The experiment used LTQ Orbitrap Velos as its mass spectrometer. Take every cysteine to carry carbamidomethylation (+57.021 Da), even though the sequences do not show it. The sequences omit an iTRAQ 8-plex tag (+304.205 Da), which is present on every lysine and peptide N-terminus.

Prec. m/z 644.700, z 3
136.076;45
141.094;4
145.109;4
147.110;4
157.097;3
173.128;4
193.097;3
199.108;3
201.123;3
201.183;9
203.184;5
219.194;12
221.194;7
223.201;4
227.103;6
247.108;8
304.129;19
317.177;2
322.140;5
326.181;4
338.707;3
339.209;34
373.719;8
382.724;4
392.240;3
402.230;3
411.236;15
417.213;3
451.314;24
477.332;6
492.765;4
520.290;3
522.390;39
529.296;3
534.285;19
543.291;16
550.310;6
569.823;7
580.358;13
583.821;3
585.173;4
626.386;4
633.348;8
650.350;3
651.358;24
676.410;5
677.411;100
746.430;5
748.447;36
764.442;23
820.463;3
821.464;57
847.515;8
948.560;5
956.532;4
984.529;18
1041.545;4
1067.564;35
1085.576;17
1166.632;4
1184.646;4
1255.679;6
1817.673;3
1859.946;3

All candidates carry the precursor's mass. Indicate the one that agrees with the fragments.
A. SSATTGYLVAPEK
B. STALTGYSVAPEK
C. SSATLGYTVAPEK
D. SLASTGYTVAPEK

Which one? C, SSATLGYTVAPEK. Looking at matched b and y ions, we get 12 for A, 10 for B, 16 for C and 14 for D.

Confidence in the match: 0.99
Assignments: 136.08 imm Y | 173.13 int TV-CO | 199.11 int PE-CO | 201.12 int TV | 227.10 int PE | 304.13 int GYT-H2O | 322.14 int GYT | 339.21 y_3(2+) | 392.24 b_1 | 451.31 y_1 | 550.31 b_3 | 580.36 y_2 | 633.35 b_4-H2O | 651.36 b_4 | 677.41 y_3 | 746.43 b_5-H2O | 748.45 y_4 | 764.44 b_5 | 821.46 b_6 | 847.52 y_5 | 948.56 y_6 | 956.53 a_7 | 984.53 b_7 | 1067.56 b_8-H2O | 1085.58 b_8 | 1166.63 b_9-H2O | 1184.65 b_9 | 1255.68 b_10